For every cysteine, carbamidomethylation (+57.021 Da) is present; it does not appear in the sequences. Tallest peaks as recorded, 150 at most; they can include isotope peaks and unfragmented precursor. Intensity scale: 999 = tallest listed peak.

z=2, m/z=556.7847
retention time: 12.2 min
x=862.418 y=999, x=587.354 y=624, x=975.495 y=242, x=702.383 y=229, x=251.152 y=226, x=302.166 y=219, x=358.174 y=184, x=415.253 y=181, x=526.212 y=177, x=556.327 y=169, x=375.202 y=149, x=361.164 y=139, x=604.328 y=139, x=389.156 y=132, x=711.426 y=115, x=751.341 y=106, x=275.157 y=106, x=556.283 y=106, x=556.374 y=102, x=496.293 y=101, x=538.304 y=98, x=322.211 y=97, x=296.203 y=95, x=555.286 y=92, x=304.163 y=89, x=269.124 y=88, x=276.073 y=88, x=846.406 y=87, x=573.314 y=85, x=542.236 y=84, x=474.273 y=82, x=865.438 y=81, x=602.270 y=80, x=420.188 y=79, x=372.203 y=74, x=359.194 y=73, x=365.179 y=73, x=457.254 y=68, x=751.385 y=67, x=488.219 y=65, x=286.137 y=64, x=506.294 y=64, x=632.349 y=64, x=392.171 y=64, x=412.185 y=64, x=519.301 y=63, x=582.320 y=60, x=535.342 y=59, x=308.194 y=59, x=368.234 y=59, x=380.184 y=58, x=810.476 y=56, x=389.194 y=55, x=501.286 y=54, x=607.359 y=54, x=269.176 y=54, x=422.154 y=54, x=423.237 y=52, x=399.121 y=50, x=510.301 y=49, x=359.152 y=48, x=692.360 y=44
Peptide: HICDIVAER [99%]
Molecular formula: C46H77N15O15S | Theoretical neutral mass: 1111.5444 Da | Precursor mass error: +9.4 ppm | Cleavages seen: 7 of 8 | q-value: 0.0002 | Precursor neutral mass: 1111.555 Da | Stretches of unproven order: E8-R9
What each peak is: 304.163 -> y2 +ER, 375.202 -> y3 +A, 474.273 -> y4 +V, 587.354 -> y5 +I, 702.383 -> y6 +D, 862.418 -> y7 +C, 975.495 -> y8 +I, 251.152 -> b2 +HI, 526.212 -> b4 +CD, 358.174 -> y3-NH3, 488.219 -> CDIV internal

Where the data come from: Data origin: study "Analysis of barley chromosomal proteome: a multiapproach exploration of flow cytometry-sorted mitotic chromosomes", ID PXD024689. Sample species: Hordeum vulgare. Formaldehyde-fixed flow-sorted chromosomes were decrosslinked by heat, DNA digested by nuclease, proteins digested with trypsin in-gel or in-solution, peptides fractionated by SCX or reversed-phase microgradient, then nanoLC-MS/MS on a maXis UHR-Q-TOF, top-5 data-dependent CID. Experimental condition: strain: Morex. Protease for the digest: trypsin. MS instrument: maXis.